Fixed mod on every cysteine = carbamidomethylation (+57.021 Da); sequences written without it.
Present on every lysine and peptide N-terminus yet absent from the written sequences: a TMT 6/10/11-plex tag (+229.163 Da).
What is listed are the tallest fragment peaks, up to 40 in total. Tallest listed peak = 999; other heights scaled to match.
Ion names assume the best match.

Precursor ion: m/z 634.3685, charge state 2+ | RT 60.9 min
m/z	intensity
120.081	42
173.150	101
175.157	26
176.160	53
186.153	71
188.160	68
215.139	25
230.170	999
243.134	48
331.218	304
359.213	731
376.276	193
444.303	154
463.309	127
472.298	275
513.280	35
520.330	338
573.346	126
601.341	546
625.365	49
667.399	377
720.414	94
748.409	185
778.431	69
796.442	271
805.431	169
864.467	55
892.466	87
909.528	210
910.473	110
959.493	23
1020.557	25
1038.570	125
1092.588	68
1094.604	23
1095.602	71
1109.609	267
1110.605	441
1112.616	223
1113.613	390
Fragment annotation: 230.170 intact tag | 359.213 b1 | 601.341 b3 | 667.399 y4 | 520.330 y3 | 331.218 a1 | 472.298 b2 | 796.442 y5 | 909.528 y6 | 376.276 y1 | 748.409 b4 | 805.431 b5 | 444.303 a2 | 463.309 y2 | 573.346 a3 | 720.414 a4 | 892.466 b6 | 778.431 y5-H2O | 864.467 a6 | 625.365 precursor-H2O^2 | 243.134 internal IE | 120.081 immonium F | 215.139 internal IE-CO
Plausible peptides:
- EIEFGSK [99%]
Mods: only the fixed ones | Chemical formula: C52[13C]8H96N10[15N]2O17 | Precursor mass error: -0.1 ppm | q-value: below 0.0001 | Observed mass: 1266.722 Da

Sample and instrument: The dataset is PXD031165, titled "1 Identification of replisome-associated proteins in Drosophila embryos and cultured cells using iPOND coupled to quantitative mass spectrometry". Material from Drosophila melanogaster was analysed. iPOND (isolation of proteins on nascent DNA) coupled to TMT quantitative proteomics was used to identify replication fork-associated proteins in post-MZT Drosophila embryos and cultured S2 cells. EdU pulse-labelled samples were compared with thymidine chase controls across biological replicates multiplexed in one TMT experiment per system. Sample conditions: extract: iPOND streptavidin pull-down of EdU-labelled nascent chromatin; multiplexed conditions: EdU pulse and thymidine chase replicates. Digested with trypsin. Fragmented by HCD.